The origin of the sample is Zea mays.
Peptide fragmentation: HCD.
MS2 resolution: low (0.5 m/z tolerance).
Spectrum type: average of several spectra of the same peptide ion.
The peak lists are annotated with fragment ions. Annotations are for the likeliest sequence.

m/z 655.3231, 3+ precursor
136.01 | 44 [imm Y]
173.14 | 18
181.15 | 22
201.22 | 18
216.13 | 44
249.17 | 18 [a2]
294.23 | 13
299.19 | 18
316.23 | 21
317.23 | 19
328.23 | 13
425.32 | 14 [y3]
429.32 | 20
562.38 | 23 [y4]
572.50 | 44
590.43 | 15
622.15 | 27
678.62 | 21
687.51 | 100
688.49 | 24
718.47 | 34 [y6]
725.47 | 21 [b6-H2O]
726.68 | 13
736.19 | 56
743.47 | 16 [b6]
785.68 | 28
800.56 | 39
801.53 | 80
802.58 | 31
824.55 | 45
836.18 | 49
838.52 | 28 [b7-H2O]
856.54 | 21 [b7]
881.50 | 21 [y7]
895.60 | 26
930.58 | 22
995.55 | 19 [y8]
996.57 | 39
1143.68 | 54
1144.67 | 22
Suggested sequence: EFVHETLLNYGVHYDK
Estimated probability: 0.99
Elemental formula: C91H130N22O27; Calculated mass: 1962.9476 Da; Matched intensity: 21%; Order taken from the database: E1-T6, G11-V12, Y14-K16